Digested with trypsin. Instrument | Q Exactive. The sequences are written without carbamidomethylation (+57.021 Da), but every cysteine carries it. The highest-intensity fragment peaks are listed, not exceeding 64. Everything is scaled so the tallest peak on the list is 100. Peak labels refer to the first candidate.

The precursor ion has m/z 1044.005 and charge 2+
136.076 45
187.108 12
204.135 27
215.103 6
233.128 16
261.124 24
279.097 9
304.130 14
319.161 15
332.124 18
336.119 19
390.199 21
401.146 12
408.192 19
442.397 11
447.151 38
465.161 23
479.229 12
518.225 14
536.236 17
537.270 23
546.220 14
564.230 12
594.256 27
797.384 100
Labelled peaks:
Y immonium	136.076
y2-NH3	187.108
y2	204.135
internal DV	215.103
internal PY-CO	233.128
internal PY	261.124
internal YD	279.097
y3	319.161
b3-H2O	332.124
internal GYD	336.119
y4	390.199
internal PYF	408.192
b4-H2O	447.151
b4	465.161
internal PYFA	479.229
a5	536.236
y5	537.270
b5-H2O	546.220
b5	564.230
internal PYFAD	594.256
y7	797.384
Candidate sequences:
- EGYDVILDANTVPYFADGK	0.90
Elemental formula: C95H139N21O32
Backbone bonds with an ion: 7 of 18
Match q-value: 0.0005
Precursor neutral mass: 2085.995 Da